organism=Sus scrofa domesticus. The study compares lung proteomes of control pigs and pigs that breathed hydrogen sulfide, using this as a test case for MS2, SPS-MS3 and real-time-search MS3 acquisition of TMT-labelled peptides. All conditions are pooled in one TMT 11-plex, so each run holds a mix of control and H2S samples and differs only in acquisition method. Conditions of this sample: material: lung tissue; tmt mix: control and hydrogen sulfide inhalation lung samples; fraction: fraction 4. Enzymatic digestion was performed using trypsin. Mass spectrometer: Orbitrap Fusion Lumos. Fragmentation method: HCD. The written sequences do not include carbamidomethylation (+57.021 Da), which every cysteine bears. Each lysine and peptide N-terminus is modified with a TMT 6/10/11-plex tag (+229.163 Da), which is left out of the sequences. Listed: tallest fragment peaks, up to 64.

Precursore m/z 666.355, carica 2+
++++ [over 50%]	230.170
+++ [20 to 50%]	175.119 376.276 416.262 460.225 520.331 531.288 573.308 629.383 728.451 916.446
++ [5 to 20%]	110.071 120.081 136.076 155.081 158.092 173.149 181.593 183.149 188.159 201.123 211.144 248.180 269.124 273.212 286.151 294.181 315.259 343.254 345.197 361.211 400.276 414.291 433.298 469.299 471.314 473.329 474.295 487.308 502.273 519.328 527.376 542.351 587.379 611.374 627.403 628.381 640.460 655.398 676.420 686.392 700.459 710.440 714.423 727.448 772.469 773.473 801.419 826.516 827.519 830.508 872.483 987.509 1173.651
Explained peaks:
175.119 → y(1)
416.262 → y(3)
531.288 → y(4)
872.483 → y(7)
987.509 → y(8)
345.197 → b(1)
460.225 → b(2)
573.308 → b(3)
686.392 → b(4)
801.419 → b(5)
916.446 → b(6)
158.092 → y(1)-17
286.151 → y(2)-17
230.170 → cleaved tag
Leading candidate: DN(deam)LLDDLQR (0.99)
PTMs: deamidation on N2
Molecular formula: C53[13C]4H95N14[15N]O21
Calculated monoisotopic mass: 1330.6931 Da
Matched intensity: 38%
Precursor neutral mass: 1330.695 Da
Order not shown by the fragments: L7-Q8